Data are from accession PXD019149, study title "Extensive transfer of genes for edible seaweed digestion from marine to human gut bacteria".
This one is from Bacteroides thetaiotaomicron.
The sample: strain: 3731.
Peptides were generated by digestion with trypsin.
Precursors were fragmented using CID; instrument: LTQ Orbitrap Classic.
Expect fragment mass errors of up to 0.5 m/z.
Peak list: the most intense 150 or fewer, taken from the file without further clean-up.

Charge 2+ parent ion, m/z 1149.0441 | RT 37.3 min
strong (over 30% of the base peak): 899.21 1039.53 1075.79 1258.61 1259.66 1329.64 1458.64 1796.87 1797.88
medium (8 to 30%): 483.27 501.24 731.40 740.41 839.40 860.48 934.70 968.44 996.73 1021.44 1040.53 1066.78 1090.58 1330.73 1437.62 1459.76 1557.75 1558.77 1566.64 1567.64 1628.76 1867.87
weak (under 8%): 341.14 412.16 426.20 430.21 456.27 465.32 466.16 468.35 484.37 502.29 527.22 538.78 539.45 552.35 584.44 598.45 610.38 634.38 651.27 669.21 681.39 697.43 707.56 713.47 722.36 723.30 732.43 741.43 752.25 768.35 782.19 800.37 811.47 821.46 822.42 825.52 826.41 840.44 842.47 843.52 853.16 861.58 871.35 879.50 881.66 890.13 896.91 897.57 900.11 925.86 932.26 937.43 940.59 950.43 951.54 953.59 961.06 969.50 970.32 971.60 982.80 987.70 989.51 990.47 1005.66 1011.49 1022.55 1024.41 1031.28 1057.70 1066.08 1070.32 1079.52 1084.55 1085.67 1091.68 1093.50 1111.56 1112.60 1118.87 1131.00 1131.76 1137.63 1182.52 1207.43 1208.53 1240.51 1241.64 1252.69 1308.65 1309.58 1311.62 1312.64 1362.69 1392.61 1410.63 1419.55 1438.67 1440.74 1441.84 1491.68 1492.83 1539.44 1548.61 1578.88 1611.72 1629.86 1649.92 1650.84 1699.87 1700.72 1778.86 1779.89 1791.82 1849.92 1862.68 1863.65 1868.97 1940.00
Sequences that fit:
1. SAEAAAPAAVEAPATEEPKAESAE (confident)
Theoretical neutral mass: 2296.0707 Da | Precursor mass error: +1.3 ppm | Share of listed intensity explained: 85% | Cleavages seen: 14 of 23 | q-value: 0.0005 | Observed mass: 2296.074 Da
Ion assignments: 731.40 = y7; 860.48 = y8; 989.51 = y9; 1090.58 = y10; 1258.61 = y12; 1329.64 = y13; 1458.64 = y14; 1557.75 = y15; 1628.76 = y16; 1699.87 = y17; 1796.87 = y18; 899.21 = y18++; 1867.87 = y19; 934.70 = y19++; 1005.66 = y21++; 430.21 = b5; 501.24 = b6; 669.21 = b8; 740.41 = b9; 839.40 = b10; 968.44 = b11; 1039.53 = b12; 1308.65 = b15; 1437.62 = b16; 1566.64 = b17; 1075.79 = b23++; 842.47 = y8-H2O; 1240.51 = y12-H2O; 1311.62 = y13-H2O; 1440.74 = y14-H2O; 1778.86 = y18-H2O; 412.16 = b5-H2O; 483.27 = b6-H2O; 651.27 = b8-H2O; 722.36 = b9-H2O; 821.46 = b10-H2O; 950.43 = b11-H2O; 1021.44 = b12-H2O; 1011.49 = a12; 996.73 = b21++ or y21-H2O++; 484.37 = b6-H2O iso1; 502.29 = b6 iso1; 723.30 = b9-H2O iso1; 732.43 = y7 iso1; 741.43 = b9 iso1; 822.42 = b10-H2O iso1; 840.44 = b10 iso1; 843.52 = y8-H2O iso1; 861.58 = y8 iso1; 951.54 = b11-H2O iso1; 969.50 = b11 iso1; 990.47 = y9 iso1; 1022.55 = b12-H2O iso1; 1040.53 = b12 iso1; 1091.68 = y10 iso1; 1259.66 = y12 iso1; 1309.58 = b15 iso1; 1330.73 = y13 iso1; 1438.67 = b16 iso1; 1441.84 = y14-H2O iso1; 1459.76 = y14 iso1; 1558.77 = y15 iso1; 1567.64 = b17 iso1; 1629.86 = y16 iso1; 1700.72 = y17 iso1; 1797.88 = y18 iso1; 1868.97 = y19 iso1